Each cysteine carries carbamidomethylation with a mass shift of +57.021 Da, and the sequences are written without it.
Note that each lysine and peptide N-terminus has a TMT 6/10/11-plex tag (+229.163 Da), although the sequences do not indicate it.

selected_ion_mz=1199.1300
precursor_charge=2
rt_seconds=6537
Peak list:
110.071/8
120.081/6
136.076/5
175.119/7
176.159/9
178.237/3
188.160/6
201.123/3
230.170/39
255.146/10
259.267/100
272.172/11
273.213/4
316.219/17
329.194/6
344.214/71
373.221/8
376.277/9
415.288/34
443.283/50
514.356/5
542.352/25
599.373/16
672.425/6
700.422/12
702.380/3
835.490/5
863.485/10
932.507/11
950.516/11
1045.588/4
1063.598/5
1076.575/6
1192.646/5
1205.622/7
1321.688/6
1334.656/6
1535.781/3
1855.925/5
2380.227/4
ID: NVVGTYSIEEFVQSLETPR [firm]
Modified residues: only the fixed ones | Molecular formula: C104[13C]4H170N25[15N]O35 | Cleavages seen: 14 of 18 | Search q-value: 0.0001
Labelled peaks:
175.119,y1 +R
272.172,y2 +P
373.221,y3 +T
702.380,y6 +SLE
1076.575,y9 +FVQ
1205.622,y10 +E
1334.656,y11 +E
1855.925,y16
344.214,b1 +N
443.283,b2 +V
542.352,b3 +V
599.373,b4 +G
700.422,b5 +T
863.485,b6 +Y
950.516,b7 +S
1063.598,b8 +I
1192.646,b9 +E
1321.688,b10 +E
255.146,y2-NH3
932.507,b7-H2O
1045.588,b8-H2O
316.219,a1
415.288,a2
514.356,a3
672.425,a5
835.490,a6
201.123,internal SI
120.081,immonium F
136.076,immonium Y
230.170,whole tag

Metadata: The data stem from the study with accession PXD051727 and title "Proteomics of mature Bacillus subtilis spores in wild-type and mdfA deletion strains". Sample species: Bacillus subtilis PY79. The sample: strain: PY79; material: mature spores; extract: high pH reversed-phase peptide fraction; fraction: 4. Proteolysis was carried out with trypsin. The mass spectrometer used for acquisition was Orbitrap Fusion.